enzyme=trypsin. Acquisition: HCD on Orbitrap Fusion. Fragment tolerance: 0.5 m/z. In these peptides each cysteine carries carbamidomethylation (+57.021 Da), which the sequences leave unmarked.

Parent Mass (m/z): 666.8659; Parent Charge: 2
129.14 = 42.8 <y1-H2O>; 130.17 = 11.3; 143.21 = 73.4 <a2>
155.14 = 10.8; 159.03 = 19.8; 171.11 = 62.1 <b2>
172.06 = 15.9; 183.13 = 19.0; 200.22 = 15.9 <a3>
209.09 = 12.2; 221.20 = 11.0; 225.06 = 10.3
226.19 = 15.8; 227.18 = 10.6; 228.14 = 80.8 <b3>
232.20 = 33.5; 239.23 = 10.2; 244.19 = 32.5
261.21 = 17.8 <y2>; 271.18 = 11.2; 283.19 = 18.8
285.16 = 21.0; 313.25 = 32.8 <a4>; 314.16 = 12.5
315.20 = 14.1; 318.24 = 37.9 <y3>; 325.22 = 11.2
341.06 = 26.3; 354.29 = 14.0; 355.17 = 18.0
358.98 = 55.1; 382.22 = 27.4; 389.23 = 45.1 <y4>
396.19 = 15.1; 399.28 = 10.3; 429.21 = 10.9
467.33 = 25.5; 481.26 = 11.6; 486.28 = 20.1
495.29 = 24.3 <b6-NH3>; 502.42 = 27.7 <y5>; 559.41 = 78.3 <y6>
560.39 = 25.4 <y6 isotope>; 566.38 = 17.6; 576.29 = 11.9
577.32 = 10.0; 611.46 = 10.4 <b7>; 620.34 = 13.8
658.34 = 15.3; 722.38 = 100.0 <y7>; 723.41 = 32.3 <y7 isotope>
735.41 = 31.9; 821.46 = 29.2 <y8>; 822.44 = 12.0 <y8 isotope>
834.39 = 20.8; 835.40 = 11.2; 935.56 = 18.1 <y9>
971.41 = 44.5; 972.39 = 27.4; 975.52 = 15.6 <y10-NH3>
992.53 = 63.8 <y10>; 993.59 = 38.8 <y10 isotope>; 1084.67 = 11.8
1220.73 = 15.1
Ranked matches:
1) LGGLGNVYGLAGNK | confident
Modified residues: none
Molecular formula: C59H97N17O18
Theoretical neutral mass: 1331.7197 Da
Explained intensity: 54%
Backbone bonds with an ion: 11 of 13
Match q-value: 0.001
Residues the ladder does not order: L1-G2, N13-K14